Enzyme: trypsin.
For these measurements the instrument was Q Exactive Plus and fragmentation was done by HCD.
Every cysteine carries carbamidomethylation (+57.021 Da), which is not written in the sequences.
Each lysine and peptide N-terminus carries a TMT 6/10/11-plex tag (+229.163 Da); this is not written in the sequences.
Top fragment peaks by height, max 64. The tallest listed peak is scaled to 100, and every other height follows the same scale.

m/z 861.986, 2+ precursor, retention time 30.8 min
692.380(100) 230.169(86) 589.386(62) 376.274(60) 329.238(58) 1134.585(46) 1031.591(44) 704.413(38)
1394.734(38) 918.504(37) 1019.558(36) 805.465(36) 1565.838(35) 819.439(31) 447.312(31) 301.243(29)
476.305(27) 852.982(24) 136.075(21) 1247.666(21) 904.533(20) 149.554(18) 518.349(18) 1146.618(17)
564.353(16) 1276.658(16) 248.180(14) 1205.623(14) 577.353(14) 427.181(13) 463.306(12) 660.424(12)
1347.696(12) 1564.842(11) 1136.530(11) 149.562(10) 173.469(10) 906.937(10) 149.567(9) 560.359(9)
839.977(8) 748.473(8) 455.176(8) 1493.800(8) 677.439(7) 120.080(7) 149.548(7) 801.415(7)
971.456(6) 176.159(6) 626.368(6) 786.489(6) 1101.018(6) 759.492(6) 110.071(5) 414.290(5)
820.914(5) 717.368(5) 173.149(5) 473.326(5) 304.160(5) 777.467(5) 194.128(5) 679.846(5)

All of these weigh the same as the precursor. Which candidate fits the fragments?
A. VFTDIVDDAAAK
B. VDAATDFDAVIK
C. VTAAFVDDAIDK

Choice A, VFTDIVDDAAAK. Matches among the b and y ions: 22 for A, 4 for B and 4 for C.

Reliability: 99%
Fragment ions:
immonium F: 120.080
whole tag: 230.169
a1: 301.243
b1: 329.238
y1: 376.274
y2: 447.312
b2: 476.305
y3: 518.349
b3: 577.353
y4: 589.386
b4: 692.380
y5: 704.413
a5: 777.467
b5: 805.465
y6: 819.439
precursor-H2O++: 852.982
b6: 904.533
y7: 918.504
b7: 1019.558
y8: 1031.591
b8: 1134.585
y9: 1146.618
b9: 1205.623
y10: 1247.666
b10: 1276.658
b11: 1347.696
y11: 1394.734